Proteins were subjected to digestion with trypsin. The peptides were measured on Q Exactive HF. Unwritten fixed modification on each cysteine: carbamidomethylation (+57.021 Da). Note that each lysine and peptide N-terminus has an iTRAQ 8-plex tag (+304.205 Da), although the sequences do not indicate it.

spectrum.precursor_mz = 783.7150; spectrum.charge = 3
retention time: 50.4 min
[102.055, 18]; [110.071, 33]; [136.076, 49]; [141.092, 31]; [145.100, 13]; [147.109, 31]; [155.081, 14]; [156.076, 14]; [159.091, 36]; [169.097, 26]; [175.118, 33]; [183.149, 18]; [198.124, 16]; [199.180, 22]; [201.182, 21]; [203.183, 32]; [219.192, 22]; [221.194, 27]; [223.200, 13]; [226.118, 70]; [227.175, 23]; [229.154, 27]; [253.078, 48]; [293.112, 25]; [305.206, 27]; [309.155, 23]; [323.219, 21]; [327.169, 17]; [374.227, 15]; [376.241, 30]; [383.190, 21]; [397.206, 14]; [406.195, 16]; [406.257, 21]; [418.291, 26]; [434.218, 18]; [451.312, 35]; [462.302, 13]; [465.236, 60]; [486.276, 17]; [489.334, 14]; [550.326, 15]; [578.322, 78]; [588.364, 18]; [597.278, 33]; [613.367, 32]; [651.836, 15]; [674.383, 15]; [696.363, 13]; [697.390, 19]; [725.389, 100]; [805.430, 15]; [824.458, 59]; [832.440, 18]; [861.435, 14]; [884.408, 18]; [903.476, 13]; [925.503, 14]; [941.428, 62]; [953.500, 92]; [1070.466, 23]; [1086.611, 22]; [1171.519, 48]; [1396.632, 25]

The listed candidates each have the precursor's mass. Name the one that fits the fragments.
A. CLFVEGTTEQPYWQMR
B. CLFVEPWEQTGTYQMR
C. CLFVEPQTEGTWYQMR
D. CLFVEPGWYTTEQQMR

C. The b and y ions that match come to 8 for A, 9 for B, 13 for C and 8 for D.

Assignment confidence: 99%
Fragment matches: y1 175.118 | y3 434.218 | y4 597.278 | y6 884.408 | y7 941.428 | y8 1070.466 | y9 1171.519 | y11 1396.632 | b1 465.236 | b2 578.322 | b3 725.389 | b4 824.458 | b5 953.500 | a2 550.326 | a3 697.390 | a5 925.503 | PQ-CO internal 198.124 | PQ internal 226.118 | imm. E 102.055 | imm. Y 136.076 | imm. W 159.091